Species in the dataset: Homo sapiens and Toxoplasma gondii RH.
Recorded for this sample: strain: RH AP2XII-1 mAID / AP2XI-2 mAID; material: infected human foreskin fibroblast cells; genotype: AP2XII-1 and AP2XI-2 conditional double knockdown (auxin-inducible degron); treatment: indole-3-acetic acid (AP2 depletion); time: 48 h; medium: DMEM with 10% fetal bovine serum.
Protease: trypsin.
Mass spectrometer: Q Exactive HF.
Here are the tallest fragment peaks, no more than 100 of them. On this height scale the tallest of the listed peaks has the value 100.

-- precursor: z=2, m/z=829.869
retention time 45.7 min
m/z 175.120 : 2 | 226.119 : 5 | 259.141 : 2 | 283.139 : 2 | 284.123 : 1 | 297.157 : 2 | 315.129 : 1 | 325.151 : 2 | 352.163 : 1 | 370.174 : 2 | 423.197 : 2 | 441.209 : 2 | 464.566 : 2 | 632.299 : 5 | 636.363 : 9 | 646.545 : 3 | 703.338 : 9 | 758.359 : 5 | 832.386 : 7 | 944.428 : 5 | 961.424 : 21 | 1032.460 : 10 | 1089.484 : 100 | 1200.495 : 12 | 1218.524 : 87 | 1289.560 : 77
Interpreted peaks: y1 at 175.120 | internal-PQ at 226.119 | internal-GPQ at 283.139 | internal-PQA at 297.157 | b4-H2O at 352.163 | b4 at 370.174 | b5-H2O at 423.197 | b5 at 441.209 | y6 at 632.299 | y7 at 703.338 | y8 at 832.386 | y9 at 961.424 | y10 at 1032.460 | y11 at 1089.484 | y12 at 1218.524 | y13 at 1289.560
Interpretation: SGPQAEGAEEAGAEAER (confidence 99%)
Molecular formula: C65H103N21O30
Monoisotopic mass: 1657.7180 Da
Share of listed intensity explained: 89%
Bonds covered: 9 of 16
From protein: Flap endonuclease 1 (BN1205_000730, B6KHT0)
Residues the ladder does not order: S1-Q4, G12-E16